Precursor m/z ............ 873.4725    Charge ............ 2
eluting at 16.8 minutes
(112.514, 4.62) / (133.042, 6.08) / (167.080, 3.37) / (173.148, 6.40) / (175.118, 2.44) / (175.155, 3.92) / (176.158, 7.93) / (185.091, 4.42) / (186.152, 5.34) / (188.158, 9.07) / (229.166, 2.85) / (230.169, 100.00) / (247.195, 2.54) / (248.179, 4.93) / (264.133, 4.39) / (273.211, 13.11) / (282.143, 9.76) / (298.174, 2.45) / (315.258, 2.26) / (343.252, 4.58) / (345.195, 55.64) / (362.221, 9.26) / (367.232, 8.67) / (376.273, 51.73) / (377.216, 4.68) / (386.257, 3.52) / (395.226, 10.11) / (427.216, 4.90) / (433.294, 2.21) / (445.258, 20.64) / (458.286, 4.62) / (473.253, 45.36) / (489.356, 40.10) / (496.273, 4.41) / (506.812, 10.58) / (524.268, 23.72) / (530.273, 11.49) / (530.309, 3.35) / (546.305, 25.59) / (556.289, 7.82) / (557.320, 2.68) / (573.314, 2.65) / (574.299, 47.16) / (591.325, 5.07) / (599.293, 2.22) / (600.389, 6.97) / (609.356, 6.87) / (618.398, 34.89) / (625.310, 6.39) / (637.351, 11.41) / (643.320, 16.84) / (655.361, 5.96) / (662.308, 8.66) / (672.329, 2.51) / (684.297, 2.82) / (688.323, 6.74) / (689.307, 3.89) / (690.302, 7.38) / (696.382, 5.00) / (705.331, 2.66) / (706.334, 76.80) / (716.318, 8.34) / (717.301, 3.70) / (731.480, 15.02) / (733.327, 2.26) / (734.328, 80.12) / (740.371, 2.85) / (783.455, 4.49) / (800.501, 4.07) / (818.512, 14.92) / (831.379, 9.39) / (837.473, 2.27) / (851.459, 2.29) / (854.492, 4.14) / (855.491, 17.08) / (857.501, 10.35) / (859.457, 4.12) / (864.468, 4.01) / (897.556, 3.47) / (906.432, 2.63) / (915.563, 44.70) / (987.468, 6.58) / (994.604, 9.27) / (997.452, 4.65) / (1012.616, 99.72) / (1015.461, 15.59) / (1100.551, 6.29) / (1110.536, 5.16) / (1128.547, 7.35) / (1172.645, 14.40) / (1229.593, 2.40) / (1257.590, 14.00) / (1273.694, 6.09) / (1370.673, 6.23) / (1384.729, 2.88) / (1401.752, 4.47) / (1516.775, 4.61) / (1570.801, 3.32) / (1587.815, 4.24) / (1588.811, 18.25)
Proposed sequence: [TMT6plex]-DQTC[Carbamidomethyl]PPSIELK[TMT6plex] (0.99)
Chemical formula: C70[13C]8H130N16[15N]2O24S
Error: -7.5 ppm
Cleavages seen: 10 of 10
Order taken from the database: none
Explained peaks:
C(cam) immonium 133.042
internal PS-H2O 167.080
internal PS 185.091
intact tag 230.169
internal PPS-H2O 264.133
internal PPS 282.143
internal PSI 298.174
b1 345.195
y1 376.273
internal PPSI 395.226
internal PSIE 427.216
a2 445.258
y6(2+) 458.286
b2 473.253
y2 489.356
y7(2+) 506.812
internal PPSIE 524.268
a3 546.305
b3-H2O 556.289
b3 574.299
y3-H2O 600.389
y3 618.398
y9(2+) 637.351
a4 706.334
b4-H2O 716.318
b4-NH3 717.301
y4 731.480
b4 734.328
y5-H2O 800.501
y5 818.512
b5 831.379
prec-H2O(2+) 864.468
y6-H2O 897.556
y6 915.563
a7 987.468
y7-H2O 994.604
b7-H2O 997.452
y7 1012.616
b7 1015.461
a8 1100.551
b8-H2O 1110.536
b8 1128.547
y8 1172.645
a9 1229.593
b9 1257.590
y9 1273.694
b10 1370.673
y10-NH3 1384.729
y10 1401.752

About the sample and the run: Enzyme used for proteolysis: trypsin. Ion dissociation was performed by HCD.